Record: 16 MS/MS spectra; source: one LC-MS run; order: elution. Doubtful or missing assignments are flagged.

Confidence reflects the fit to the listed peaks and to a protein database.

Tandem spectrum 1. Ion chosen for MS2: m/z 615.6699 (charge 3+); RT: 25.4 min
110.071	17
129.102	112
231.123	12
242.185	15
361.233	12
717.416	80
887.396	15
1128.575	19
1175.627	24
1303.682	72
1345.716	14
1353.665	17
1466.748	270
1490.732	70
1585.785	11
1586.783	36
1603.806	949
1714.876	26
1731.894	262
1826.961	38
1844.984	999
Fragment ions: 110.07 (immonium H) | 242.19 (b2+) | 361.23 (b3-H2O+) | 717.42 (y6+) | 1128.58 (b9+) | 1175.63 (y10+) | 1303.68 (y11+) | 1466.75 (y12+) | 1585.79 (y13-H2O+) | 1586.78 (y13-NH3+) | 1603.81 (y13+) | 1714.88 (y14-NH3+) | 1731.89 (y14+) | 1844.98 (p+)
Putative IDs:
1. IKHYQKQSDGLCRRL (prob. 90%)

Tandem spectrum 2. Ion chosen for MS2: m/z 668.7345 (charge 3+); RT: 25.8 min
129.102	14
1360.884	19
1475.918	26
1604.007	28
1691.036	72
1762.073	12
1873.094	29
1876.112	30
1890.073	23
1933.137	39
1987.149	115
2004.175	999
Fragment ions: 1360.88 (y11+) | 1475.92 (y12+) | 1604.01 (y13+) | 1691.04 (y14+) | 1762.07 (y15+) | 1873.09 (b17+) | 1876.11 (y16+) | 1933.14 (y17+) | 2004.18 (p+)
Putative IDs:
1. AGNASKDLKVKRITPRHL (prob. 90%)

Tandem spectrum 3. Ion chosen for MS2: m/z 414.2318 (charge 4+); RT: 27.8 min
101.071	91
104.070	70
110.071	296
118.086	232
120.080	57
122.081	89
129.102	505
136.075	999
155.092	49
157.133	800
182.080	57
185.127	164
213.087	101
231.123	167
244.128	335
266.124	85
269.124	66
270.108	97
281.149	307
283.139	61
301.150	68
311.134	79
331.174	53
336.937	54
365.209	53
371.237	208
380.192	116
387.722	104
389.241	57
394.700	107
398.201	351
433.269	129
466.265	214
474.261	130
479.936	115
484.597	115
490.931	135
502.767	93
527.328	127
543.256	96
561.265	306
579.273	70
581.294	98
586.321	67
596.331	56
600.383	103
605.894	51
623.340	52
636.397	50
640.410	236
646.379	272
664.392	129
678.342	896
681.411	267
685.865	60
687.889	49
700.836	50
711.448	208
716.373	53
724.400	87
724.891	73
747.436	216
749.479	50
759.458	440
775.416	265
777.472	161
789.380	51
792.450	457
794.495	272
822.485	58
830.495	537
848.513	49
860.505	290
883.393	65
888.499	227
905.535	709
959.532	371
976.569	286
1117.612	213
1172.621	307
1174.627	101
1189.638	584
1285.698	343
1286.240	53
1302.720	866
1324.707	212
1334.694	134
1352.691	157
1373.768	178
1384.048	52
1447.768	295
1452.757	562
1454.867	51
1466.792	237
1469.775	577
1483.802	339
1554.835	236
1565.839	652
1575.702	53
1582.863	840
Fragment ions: 101.07 (immonium Q) | 110.07 (immonium H) | 118.09 (y1+) | 136.08 (immonium Y) | 157.13 (a2+) | 185.13 (b2+) | 270.11 (int(PDG)) | 281.15 (y2+) | 301.15 (int(DGK)) | 394.70 (y7-H2O++) | 398.20 (int(PDGK)) | 466.27 (y4+) | 527.33 (int(ERLK)) | 561.27 (int(PDGKY)) | 581.29 (y5+) | 586.32 (b10-NH3++) | 623.34 (b11++) | 678.34 (y6+) | 711.45 (b6+) | 789.38 (y7-NH3+) | 830.50 (b7-H2O+) | 848.51 (b7+) | 959.53 (b8-NH3+) | 976.57 (b8+) | 1373.77 (b12+) | 1452.76 (y12-NH3+) | 1469.78 (y12+) | 1565.84 (y13-NH3+) | 1582.86 (y13+)
Putative IDs:
1. ALERLKHQPDGKYV (prob. 99%)

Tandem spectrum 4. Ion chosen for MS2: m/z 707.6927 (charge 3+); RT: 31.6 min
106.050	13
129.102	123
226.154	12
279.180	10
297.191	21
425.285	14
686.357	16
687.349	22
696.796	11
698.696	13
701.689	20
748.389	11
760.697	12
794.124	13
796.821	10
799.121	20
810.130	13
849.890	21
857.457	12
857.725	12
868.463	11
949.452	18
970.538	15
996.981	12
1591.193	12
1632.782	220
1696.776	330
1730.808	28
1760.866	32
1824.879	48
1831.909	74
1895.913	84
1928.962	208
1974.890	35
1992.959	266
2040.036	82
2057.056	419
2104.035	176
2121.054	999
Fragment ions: 226.15 (b2+) | 279.18 (b3-H2O+) | 297.19 (b3+) | 425.29 (b4+) | 686.36 (p-CH4SO+++) | 687.35 (b12++) | 701.69 (p-H2O+++) | 748.39 (y6+) | 868.46 (b8+) | 996.98 (y17++) | 1632.78 (y14-CH4SO+) | 1696.78 (y14+) | 1760.87 (y15-CH4SO+) | 1824.88 (y15+) | 1831.91 (y16-CH4SO+) | 1895.91 (y16+) | 1928.96 (y17-CH4SO+) | 1992.96 (y17+) | 2121.05 (p+)
Putative IDs:
1. KPAKPMSQMRM(ox)ATPMLMR (prob. 45%)
2. KPAKPMSQM(ox)RMATPMLMR (prob. 35%)
3. KPAKPM(ox)SQMRMATPMLMR (prob. 5%)

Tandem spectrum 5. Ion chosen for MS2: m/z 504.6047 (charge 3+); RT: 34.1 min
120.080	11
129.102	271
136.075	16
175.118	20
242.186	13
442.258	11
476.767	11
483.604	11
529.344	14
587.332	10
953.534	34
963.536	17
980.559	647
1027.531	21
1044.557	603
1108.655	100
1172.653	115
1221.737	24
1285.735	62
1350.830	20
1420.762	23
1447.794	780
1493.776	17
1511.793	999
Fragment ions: 175.12 (y1+) | 529.34 (y4+) | 980.56 (y8-CH4SO+) | 1027.53 (y8-NH3+) | 1044.56 (y8+) | 1108.66 (y9-CH4SO+) | 1172.65 (y9+) | 1221.74 (y10-CH4SO+) | 1285.74 (y10+) | 1511.79 (p+)
Putative IDs:
1. (pyro)-QDIKPM(ox)RDQIIR (prob. 90%)

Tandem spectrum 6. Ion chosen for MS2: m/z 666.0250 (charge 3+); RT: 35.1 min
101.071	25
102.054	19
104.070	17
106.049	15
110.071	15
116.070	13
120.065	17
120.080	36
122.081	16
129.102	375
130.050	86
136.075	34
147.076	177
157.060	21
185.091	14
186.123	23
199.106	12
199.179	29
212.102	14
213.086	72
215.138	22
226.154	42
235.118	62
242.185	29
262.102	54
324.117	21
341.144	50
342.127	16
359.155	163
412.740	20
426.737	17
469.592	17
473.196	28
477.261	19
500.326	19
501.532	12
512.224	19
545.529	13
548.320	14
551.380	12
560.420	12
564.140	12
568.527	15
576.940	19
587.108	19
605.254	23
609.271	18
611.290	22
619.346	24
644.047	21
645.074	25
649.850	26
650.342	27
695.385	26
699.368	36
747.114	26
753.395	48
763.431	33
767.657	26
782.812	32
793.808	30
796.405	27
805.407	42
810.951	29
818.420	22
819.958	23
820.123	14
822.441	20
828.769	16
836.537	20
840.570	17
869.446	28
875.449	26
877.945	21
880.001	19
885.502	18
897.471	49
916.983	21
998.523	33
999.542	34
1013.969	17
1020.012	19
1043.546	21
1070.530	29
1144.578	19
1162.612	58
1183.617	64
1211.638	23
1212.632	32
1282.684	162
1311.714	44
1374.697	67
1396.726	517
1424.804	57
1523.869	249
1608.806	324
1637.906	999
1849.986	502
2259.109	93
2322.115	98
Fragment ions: 101.07 (immonium Q) | 110.07 (immonium H) | 130.05 (y1-NH3+) | 136.08 (immonium Y) | 147.08 (y1+) | 185.09 (int(PD-CO)) | 212.10 (int(NP)) | 213.09 (int(PD)) | 226.15 (int(KP)) | 235.12 (int(PH)) | 242.19 (b2+) | 262.10 (y2+) | 341.14 (y3-H2O+) | 342.13 (y3-NH3+) | 359.16 (y3+) | 426.74 (b7++) | 473.20 (y4+) | 477.26 (b8++) | 512.22 (int(PHYN)) | 611.29 (int(PHYNV)) | 753.40 (b6+) | 810.95 (b14-NH3++) | 877.95 (y15++) | 916.98 (b16-NH3++) | 998.52 (p++) | 1043.55 (y9+) | 1144.58 (y10+) | 1311.71 (b11+) | 1424.80 (b12+) | 1523.87 (b13+) | 1637.91 (b14+) | 1849.99 (b16+)
Putative IDs:
1. LKPHYNVTTTRLVNPDQ (prob. 99%)

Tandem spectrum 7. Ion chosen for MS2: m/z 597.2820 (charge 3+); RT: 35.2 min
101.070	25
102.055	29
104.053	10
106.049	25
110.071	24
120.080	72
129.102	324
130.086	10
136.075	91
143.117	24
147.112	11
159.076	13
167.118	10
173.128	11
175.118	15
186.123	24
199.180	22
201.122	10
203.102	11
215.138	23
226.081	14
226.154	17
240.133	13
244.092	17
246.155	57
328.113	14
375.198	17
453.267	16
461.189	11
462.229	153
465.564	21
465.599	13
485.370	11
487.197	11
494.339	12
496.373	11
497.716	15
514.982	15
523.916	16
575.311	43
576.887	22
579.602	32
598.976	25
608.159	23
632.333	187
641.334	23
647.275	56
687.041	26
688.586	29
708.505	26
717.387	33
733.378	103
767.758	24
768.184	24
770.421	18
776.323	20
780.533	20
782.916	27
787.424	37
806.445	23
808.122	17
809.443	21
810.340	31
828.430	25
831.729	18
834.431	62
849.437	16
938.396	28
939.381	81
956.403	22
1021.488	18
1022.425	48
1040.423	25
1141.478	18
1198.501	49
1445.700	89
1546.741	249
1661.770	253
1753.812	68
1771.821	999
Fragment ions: 101.07 (a1+) | 102.06 (immonium E) | 136.08 (immonium Y) | 159.08 (int(TG)) | 173.13 (int(LS-CO)) | 175.12 (y1+) | 201.12 (int(LS)) | 203.10 (int(TT)) | 226.08 (b2-H2O+) | 244.09 (b2+) | 246.16 (y2+) | 328.11 (b3-NH3+) | 375.20 (y3+) | 462.23 (y4+) | 575.31 (y5+) | 632.33 (y6+) | 647.28 (b5-NH3+) | 733.38 (y7+) | 810.34 (b6-NH3+) | 834.43 (y8+) | 938.40 (b7-H2O+) | 939.38 (b7-NH3+) | 956.40 (b7+) | 1040.42 (b8-NH3+) | 1141.48 (b9-NH3+) | 1198.50 (b10-NH3+) | 1445.70 (y12+) | 1546.74 (y13+) | 1661.77 (y14+)
Putative IDs:
1. QDTYRYETTGLSEAR (prob. 99%)

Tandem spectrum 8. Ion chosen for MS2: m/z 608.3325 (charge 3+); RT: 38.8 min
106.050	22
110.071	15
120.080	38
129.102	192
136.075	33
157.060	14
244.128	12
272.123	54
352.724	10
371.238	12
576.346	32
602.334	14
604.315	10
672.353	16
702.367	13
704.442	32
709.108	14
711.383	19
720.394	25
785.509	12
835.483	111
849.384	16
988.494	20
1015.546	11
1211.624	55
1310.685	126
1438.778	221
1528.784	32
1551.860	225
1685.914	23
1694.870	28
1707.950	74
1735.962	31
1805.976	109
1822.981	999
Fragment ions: 106.05 (y1+) | 120.08 (immonium F) | 244.13 (a3+) | 272.12 (b3+) | 352.72 (y6++) | 576.35 (y5+) | 602.33 (p-H2O+++) | 704.44 (y6+) | 711.38 (y12-NH3++) | 835.48 (y7+) | 1211.62 (y10+) | 1310.69 (y11+) | 1438.78 (y12+) | 1551.86 (y13+) | 1707.95 (y15+) | 1822.98 (p+)
Putative IDs:
1. DGVIKVFNDMKVRKSS (prob. 99%)

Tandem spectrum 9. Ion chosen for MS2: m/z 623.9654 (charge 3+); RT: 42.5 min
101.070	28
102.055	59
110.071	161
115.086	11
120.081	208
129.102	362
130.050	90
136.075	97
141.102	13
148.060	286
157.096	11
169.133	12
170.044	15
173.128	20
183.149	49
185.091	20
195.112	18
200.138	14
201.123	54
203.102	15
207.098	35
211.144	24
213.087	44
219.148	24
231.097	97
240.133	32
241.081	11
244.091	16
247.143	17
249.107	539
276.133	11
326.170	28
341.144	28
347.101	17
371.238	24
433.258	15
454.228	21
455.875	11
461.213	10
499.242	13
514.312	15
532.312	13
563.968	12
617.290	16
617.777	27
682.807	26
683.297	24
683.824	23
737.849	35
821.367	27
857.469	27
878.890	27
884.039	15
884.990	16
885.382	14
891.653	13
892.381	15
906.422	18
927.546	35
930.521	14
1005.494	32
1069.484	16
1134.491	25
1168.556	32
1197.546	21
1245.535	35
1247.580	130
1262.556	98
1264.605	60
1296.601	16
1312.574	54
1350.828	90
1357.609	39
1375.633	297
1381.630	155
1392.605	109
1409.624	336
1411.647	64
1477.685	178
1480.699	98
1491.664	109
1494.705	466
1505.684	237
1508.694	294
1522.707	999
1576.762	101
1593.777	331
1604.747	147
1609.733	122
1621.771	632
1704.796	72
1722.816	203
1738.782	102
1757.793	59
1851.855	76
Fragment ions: 101.07 (immonium Q) | 102.06 (immonium E) | 120.08 (immonium F) | 130.05 (y1-H2O+) | 136.08 (immonium Y) | 148.06 (y1+) | 173.13 (int(VT-CO)) | 183.15 (a2+) | 185.09 (int(PD-CO)) | 201.12 (int(VT)) | 211.14 (b2+) | 213.09 (int(PD)) | 219.15 (int(FV-CO)) | 231.10 (y2-H2O+) | 244.09 (int(DQ)) | 247.14 (int(FV)) | 249.11 (y2+) | 276.13 (int(QF)) | 326.17 (b3+) | 341.14 (int(PDQ)) | 347.10 (int(QCD)) | 454.23 (b4+) | 617.29 (b5+) | 821.37 (y13-H2O++) | 878.89 (y14++) | 1247.58 (b10+) | 1375.63 (b11+) | 1494.71 (a12+) | 1505.68 (b12-NH3+) | 1522.71 (b12+) | 1593.78 (a13+) | 1604.75 (b13-NH3+) | 1621.77 (b13+) | 1704.80 (b14-H2O+) | 1722.82 (b14+) | 1738.78 (y14-H2O+)
Putative IDs:
1. LPDQYRKQCDQFVTE (prob. 99%)

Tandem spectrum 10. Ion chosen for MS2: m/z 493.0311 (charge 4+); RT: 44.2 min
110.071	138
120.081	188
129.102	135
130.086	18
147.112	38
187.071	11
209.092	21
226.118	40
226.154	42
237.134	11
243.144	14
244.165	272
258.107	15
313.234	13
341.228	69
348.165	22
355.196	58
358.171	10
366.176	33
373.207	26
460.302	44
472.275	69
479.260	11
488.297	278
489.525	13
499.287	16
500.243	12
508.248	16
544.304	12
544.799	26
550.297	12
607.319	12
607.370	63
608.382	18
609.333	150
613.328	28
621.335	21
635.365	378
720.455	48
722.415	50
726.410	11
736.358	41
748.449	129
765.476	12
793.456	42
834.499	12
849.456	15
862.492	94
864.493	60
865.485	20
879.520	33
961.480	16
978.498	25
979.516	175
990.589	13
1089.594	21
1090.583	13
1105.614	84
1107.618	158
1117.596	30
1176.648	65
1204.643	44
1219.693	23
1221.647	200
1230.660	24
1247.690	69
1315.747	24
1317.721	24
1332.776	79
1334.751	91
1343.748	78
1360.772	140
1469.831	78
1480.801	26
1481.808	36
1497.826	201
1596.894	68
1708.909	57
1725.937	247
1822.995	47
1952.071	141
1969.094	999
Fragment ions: 110.07 (immonium H) | 120.08 (immonium F) | 129.10 (y1-H2O+) | 130.09 (y1-NH3+) | 147.11 (y1+) | 187.07 (int(DA)) | 226.15 (y2-H2O+) | 237.13 (int(HV)) | 243.14 (int(NK)) | 244.17 (y2+) | 258.11 (int(DAA)) | 313.23 (a3+) | 341.23 (b3+) | 348.17 (int(HVE-H2O)) | 355.20 (y3-H2O+) | 358.17 (int(NKD)) | 366.18 (int(HVE)) | 373.21 (y3+) | 460.30 (a4+) | 472.28 (y4+) | 479.26 (int(LHVE)) | 488.30 (b4+) | 544.30 (b9-H2O++) | 544.80 (b9-NH3++) | 607.37 (a5+) | 609.33 (y5+) | 635.37 (b5+) | 720.46 (a6+) | 722.42 (y6+) | 748.45 (b6+) | 793.46 (y7+) | 834.50 (a7+) | 862.49 (b7+) | 864.49 (y8+) | 979.52 (y9+) | 990.59 (b8+) | 1089.59 (y10-H2O+) | 1090.58 (y10-NH3+) | 1105.61 (b9+) | 1107.62 (y10+) | 1176.65 (b10+) | 1219.69 (a11+) | 1221.65 (y11+) | 1230.66 (b11-NH3+) | 1247.69 (b11+) | 1317.72 (y12-NH3+) | 1332.78 (a12+) | 1334.75 (y12+) | 1343.75 (b12-NH3+) | 1360.77 (b12+) | 1469.83 (a13+) | 1480.80 (b13-NH3+) | 1481.81 (y13+) | 1497.83 (b13+) | 1596.89 (b14+) | 1708.91 (b15-NH3+) | 1725.94 (b15+) | 1823.00 (b16+) | 1969.09 (p+)
Putative IDs:
1. RALFFLNKDAALHVEPK (prob. 99%)

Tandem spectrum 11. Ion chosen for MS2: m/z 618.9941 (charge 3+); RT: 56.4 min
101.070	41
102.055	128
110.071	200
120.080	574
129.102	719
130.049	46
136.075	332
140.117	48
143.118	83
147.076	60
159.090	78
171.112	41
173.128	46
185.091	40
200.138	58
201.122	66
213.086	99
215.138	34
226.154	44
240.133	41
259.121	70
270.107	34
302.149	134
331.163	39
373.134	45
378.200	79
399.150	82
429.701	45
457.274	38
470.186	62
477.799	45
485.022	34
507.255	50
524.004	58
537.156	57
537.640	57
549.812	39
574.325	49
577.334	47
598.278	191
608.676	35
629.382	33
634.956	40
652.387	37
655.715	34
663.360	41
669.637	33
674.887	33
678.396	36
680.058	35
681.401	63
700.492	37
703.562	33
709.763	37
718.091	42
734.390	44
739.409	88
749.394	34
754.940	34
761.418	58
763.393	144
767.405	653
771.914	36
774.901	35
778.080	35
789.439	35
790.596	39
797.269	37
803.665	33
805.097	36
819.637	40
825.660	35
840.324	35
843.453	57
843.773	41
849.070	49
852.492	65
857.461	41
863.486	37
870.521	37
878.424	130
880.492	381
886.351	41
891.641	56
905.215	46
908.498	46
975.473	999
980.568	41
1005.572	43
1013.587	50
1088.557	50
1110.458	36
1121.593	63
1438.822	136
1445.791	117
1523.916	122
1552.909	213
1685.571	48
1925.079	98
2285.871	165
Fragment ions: 102.06 (immonium E) | 120.08 (immonium F) | 136.08 (immonium Y) | 270.11 (int(PDG)) | 373.13 (int(DGEA)) | 378.20 (y3+) | 399.15 (int(PDGE)) | 470.19 (int(PDGEA)) | 507.26 (b5+) | 577.33 (y5+) | 598.28 (int(PDGEAK)) | 739.41 (a7+) | 749.39 (b7-H2O+) | 763.39 (y7+) | 767.41 (b7+) | 852.49 (a8+) | 878.42 (y8+) | 880.49 (b8+) | 975.47 (y9+) | 1088.56 (y10+)
Putative IDs:
1. KSGAYLFLPDGEAKPYV (prob. 90%)

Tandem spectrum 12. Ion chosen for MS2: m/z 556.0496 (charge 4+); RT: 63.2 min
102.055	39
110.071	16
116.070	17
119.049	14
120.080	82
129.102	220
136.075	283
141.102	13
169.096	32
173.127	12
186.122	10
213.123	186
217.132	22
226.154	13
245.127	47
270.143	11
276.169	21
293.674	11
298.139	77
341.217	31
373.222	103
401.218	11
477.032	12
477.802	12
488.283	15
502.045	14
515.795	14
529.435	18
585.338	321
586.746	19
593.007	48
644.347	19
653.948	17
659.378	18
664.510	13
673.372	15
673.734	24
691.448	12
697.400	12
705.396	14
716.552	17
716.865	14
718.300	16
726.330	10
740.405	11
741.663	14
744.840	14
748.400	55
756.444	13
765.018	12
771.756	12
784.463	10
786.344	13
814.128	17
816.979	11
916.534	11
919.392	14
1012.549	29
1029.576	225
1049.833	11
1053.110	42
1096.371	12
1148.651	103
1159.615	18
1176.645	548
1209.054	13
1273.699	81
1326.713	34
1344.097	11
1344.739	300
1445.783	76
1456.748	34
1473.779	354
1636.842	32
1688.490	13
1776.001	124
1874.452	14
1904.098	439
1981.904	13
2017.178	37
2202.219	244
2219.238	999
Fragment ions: 102.06 (immonium E) | 116.07 (y1+) | 120.08 (b3-H2O++) | 136.08 (immonium Y) | 169.10 (b2-NH3+) | 186.12 (b2+) | 213.12 (y2+) | 217.13 (int(FP-CO)) | 226.15 (int(KP)) | 245.13 (int(FP)) | 276.17 (int(FK)) | 298.14 (int(PAE)) | 341.22 (y3+) | 373.22 (int(PFK)) | 488.28 (y4+) | 585.34 (y5+) | 748.40 (y6+) | 1012.55 (b9-NH3+) | 1029.58 (b9+) | 1148.65 (a10+) | 1159.62 (b10-NH3+) | 1176.65 (b10+) | 1273.70 (b11+) | 1344.74 (b12+) | 1445.78 (a13+) | 1456.75 (b13-NH3+) | 1473.78 (b13+) | 1636.84 (b14+)
Putative IDs:
1. KGAFRIEINFPAEYPFKPP (prob. 99%)

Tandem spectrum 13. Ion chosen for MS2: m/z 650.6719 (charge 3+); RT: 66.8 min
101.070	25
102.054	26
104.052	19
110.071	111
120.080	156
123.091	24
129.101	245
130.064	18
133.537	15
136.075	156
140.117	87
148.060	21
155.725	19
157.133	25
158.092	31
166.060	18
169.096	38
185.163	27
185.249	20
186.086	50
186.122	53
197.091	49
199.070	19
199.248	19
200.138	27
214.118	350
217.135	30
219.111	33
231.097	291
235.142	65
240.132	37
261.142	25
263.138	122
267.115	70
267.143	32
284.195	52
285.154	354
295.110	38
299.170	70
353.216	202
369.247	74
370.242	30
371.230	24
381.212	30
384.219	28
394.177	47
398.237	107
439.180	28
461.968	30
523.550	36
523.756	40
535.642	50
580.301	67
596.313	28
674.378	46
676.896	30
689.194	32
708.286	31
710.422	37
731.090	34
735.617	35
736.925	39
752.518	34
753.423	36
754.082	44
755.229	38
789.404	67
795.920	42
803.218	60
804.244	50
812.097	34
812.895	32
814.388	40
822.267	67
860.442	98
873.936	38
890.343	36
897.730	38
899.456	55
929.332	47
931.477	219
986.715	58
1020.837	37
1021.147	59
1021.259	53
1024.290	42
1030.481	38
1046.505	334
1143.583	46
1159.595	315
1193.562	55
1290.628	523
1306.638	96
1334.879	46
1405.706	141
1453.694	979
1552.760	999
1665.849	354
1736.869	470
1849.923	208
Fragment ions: 102.05 (immonium E) | 104.05 (immonium M) | 136.08 (immonium Y) | 148.06 (y1+) | 158.09 (int(NA-CO)) | 186.09 (int(NA)) | 186.12 (a2+) | 197.09 (b2-NH3+) | 214.12 (b2+) | 235.14 (int(VY-CO)) | 261.14 (y2+) | 263.14 (int(VY)) | 267.12 (int(YM-CO)) | 267.14 (b3-H2O+) | 284.20 (int(AIV)) | 285.15 (b3+) | 295.11 (int(YM)) | 299.17 (int(NAI)) | 370.24 (a4+) | 371.23 (y3-H2O+) | 381.21 (b4-NH3+) | 394.18 (int(VYM)) | 398.24 (b4+) | 523.76 (y9++) | 580.30 (y10++) | 674.38 (y5+) | 789.40 (y6+) | 860.44 (y7+) | 931.48 (y8+) | 1046.51 (y9+) | 1143.58 (b11-H2O+) | 1159.60 (y10+) | 1290.63 (y11+) | 1453.69 (y12+) | 1552.76 (y13+) | 1665.85 (y14+) | 1736.87 (y15+)
Putative IDs:
1. VNAIVYMIDAADREKIE (prob. 99%)

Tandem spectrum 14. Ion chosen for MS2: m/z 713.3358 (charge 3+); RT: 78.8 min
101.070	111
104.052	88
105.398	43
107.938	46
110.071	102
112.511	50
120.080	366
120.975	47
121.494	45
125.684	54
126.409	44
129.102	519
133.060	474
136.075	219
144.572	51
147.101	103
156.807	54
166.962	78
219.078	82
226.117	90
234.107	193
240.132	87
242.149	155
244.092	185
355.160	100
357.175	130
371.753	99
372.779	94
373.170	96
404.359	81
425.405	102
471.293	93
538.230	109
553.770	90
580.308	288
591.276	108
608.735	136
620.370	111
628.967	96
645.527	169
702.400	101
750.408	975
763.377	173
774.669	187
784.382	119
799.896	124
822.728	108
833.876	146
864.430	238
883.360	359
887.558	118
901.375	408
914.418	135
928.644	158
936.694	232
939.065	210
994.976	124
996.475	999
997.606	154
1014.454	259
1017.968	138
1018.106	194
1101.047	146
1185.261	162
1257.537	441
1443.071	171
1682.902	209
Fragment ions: 101.07 (immonium Q) | 104.05 (immonium M) | 120.08 (immonium F) | 133.06 (y1+) | 136.08 (immonium Y) | 234.11 (y2+) | 240.13 (b2-H2O+) | 242.15 (int(LQ)) | 244.09 (b4-NH3++) | 355.16 (b3-H2O+) | 357.18 (int(LQD)) | 373.17 (b3+) | 538.23 (int(KDMY)) | 553.77 (y10-H2O++) | 580.31 (y5+) | 750.41 (y7+) | 864.43 (y8-NH3+) | 883.36 (b7-H2O+) | 901.38 (b7+) | 996.48 (y9+) | 1014.45 (b8+) | 1257.54 (b10+)
Putative IDs:
1. EKDMYSFLQDMGLKAFTN (prob. 99%)

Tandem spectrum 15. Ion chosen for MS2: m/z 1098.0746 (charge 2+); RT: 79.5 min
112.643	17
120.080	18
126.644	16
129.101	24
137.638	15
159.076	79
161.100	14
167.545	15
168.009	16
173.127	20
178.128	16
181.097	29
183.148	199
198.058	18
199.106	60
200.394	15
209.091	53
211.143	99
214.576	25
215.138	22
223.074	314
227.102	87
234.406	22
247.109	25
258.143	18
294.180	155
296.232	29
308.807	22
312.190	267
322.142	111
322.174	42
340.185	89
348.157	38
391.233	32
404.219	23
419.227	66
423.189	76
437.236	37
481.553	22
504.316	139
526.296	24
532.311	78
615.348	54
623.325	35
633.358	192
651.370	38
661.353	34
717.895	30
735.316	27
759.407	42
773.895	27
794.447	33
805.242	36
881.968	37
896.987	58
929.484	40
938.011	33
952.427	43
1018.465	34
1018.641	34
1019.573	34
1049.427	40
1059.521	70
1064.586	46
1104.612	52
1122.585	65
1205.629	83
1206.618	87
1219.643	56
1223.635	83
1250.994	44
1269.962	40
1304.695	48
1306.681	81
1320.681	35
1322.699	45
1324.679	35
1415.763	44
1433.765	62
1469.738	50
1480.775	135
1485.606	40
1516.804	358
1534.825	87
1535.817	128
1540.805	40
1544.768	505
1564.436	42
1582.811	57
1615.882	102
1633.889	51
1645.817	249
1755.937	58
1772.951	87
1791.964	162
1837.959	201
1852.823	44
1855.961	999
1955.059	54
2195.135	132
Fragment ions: 120.08 (immonium F) | 159.08 (y2-CH4SO+) | 183.15 (int(PI-CO)) | 199.11 (a2+) | 209.09 (b2-H2O+) | 211.14 (int(PI)) | 215.14 (int(IT)) | 223.07 (y2+) | 227.10 (b2+) | 247.11 (int(VM(ox))) | 258.14 (y3-CH4SO+) | 312.19 (a3+) | 322.14 (y3+) | 322.17 (b3-H2O+) | 340.19 (b3+) | 348.16 (int(TVM(ox))) | 419.23 (b4-H2O+) | 423.19 (y4+) | 437.24 (b4+) | 532.31 (b5-H2O+) | 623.33 (int(PQIFH)) | 633.36 (b6-H2O+) | 651.37 (b6+) | 1480.78 (y14-CH4SO+) | 1540.81 (b14-H2O+) | 1544.77 (y14+) | 1645.82 (y15+) | 1755.94 (b16-NH3+) | 1772.95 (b16+) | 1791.96 (y17-CH4SO+) | 1837.96 (y17-H2O+) | 1855.96 (y17+) | 1955.06 (b18-H2O+) | 2195.14 (p+)
Putative IDs:
1. EPIPITPQIFHGLDTLTVM(ox)G (prob. 90%)

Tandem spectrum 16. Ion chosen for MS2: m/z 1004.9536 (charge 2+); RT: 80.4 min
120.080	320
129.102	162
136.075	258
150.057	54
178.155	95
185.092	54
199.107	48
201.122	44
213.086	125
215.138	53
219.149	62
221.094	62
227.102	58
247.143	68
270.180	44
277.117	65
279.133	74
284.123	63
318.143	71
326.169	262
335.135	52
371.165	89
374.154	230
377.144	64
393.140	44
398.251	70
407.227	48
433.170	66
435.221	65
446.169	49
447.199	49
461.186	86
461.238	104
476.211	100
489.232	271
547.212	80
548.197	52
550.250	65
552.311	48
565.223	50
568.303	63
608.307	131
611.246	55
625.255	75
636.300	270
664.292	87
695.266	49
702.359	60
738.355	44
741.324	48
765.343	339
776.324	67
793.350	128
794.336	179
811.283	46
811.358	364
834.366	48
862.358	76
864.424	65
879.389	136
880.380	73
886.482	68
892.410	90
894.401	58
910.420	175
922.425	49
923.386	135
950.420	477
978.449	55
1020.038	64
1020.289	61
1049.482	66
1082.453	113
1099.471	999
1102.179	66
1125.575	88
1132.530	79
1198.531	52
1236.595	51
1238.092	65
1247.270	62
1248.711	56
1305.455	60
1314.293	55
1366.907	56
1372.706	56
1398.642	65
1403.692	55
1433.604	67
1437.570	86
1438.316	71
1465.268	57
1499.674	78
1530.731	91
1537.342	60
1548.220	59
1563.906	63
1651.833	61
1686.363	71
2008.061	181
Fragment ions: 120.08 (immonium F) | 136.08 (immonium Y) | 150.06 (y1+) | 219.15 (a2+) | 221.09 (y2+) | 247.14 (b2+) | 326.17 (int(PDL)) | 335.14 (y3+) | 377.14 (int(FND)) | 393.14 (int(NDY)) | 435.22 (int(YTAV)) | 446.17 (y4-H2O+) | 476.21 (b4+) | 489.23 (int(PDLY)) | 611.25 (y5+) | 636.30 (int(PDLYF)) | 765.34 (int(PDLYFE)) | 793.35 (b7-H2O+) | 794.34 (b7-NH3+) | 811.36 (b7+) | 892.41 (b8-H2O+) | 910.42 (b8+) | 1082.45 (y9-NH3+) | 1099.47 (y9+) | 1198.53 (y10+) | 1398.64 (b12+)
Putative IDs:
1. VFNDYTAVPDLYFENAM (prob. 99%)

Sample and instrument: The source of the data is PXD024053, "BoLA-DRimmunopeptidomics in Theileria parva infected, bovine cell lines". The sample was obtained from Bos taurus. Immunopeptidomics of Theileria parva-infected bovine lymphocyte cell lines with defined BoLA genotypes, to identify parasite peptides presented by BoLA-I and BoLA-DR as candidate T-cell antigens. These runs hold BoLA-DR (ILA-21) eluted peptides from individual cell lines, split into pooled odd and even HPLC fractions. Keep in mind that nobody digested this sample with a protease before measuring it.